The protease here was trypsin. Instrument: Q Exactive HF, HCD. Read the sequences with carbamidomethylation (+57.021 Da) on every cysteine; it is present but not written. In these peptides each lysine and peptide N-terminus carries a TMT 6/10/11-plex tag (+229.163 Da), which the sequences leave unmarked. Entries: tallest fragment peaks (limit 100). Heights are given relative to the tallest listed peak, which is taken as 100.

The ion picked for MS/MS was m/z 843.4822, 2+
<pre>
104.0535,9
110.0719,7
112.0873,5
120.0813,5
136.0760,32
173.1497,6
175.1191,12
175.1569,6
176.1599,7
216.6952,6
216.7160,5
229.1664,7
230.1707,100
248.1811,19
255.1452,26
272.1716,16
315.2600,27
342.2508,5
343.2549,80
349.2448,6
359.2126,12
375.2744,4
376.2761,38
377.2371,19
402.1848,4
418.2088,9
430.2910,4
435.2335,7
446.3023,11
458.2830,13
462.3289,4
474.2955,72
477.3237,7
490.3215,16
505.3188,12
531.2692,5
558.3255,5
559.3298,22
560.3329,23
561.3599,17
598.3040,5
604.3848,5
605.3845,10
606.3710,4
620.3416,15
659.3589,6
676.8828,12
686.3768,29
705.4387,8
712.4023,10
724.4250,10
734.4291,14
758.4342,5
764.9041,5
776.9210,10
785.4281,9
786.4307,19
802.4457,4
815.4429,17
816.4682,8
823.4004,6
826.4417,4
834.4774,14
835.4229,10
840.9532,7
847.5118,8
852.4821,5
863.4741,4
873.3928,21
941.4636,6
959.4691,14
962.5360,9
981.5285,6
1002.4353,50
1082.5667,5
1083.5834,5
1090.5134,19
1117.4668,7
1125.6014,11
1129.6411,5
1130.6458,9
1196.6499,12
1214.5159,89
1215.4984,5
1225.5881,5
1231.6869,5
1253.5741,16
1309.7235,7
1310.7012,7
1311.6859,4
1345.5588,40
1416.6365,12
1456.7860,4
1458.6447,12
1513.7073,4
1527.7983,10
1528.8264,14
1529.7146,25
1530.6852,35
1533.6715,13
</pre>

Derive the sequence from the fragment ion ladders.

The precursor m/z of 843.4822 at charge 2+ translates to a neutral mass of 1684.950 Da.

y series, read from the C-terminus, beginning at water plus a proton (19.018):
y1 376.2761: +357.2583 = K(+229.16)
y2 505.3188: +129.0427 = E
y3 604.3848: +99.0660 = V
y4 705.4387: +101.0539 = T
y5 834.4774: +129.0387 = E
y6 962.5360: +128.0586 = Q
y7 1125.6014: +163.0654 = Y
y8 1196.6499: +71.0485 = A
y9 1309.7235: +113.0736 = L/I
Gap between the last y ion and the whole peptide (MH+): 376.23 = F with the terminal +229.16

The b series is read from the N-terminus and starts from a proton (1.007):
b1 377.2371: +376.2298 = F with the terminal +229.16
b2 490.3215: +113.0844 = L/I
b3 561.3599: +71.0384 = A
b4 724.4250: +163.0651 = Y
b5 852.4821: +128.0571 = Q
b6 981.5285: +129.0464 = E
b7 1082.5667: +101.0382 = T
Between the last b ion and the whole peptide (MH+ - H2O): 585.38 = a gap that this step does not resolve

Record: peptide FIAYQETVEK, matched; mass 1684.944 Da, calculated. The ladders do not distinguish L from I.

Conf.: confident, 99%
Peak annotations:
120.0813  immonium F
136.0760  immonium Y
230.1707  cleaved tag
349.2448  a1
376.2761  y1
377.2371  b1
462.3289  a2
490.3215  b2
505.3188  y2
561.3599  b3
604.3848  y3
705.4387  y4
724.4250  b4
816.4682  y5-H2O
834.4774  y5
852.4821  b5
962.5360  y6
981.5285  b6
1082.5667  b7
1125.6014  y7
1196.6499  y8
1309.7235  y9
Further peaks fit a co-eluting peptide: LMPDEGSMYYPR, charge 2, m/z 844.41; its peaks: y1 175.1191, y2 272.1716, y3 435.2335, b2 474.2955, b4 686.3768, y7 873.3928, b7 959.4691, y8 1002.4353, b8 1090.5134, y9 1117.4668, y10 1214.5159, b9 1253.5741, y11 1345.5588, b10 1416.6365